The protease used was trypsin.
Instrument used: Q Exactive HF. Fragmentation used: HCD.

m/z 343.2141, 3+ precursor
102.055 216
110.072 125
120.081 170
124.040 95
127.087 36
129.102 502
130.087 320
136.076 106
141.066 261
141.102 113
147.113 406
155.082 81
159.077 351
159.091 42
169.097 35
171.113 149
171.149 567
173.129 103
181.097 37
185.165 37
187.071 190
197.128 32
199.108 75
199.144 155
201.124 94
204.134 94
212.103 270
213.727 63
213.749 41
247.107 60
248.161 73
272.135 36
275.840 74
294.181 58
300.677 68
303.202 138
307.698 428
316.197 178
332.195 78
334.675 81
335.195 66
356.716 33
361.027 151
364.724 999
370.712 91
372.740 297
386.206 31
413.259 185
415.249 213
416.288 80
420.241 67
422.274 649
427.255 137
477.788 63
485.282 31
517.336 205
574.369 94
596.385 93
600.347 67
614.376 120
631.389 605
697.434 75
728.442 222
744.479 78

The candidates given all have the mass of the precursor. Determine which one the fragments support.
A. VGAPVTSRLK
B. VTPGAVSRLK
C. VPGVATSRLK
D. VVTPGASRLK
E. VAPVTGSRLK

VVTPGASRLK, choice D.

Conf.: 0.99
Peaks accounted for: 364.724 -> y7++, 631.389 -> y6, 171.149 -> a2, 129.102 -> y1-H2O, 147.113 -> y1, 130.087 -> y1-NH3, 728.442 -> y7, 415.249 -> y8++, 316.197 -> y6++, 199.144 -> b2, 574.369 -> y5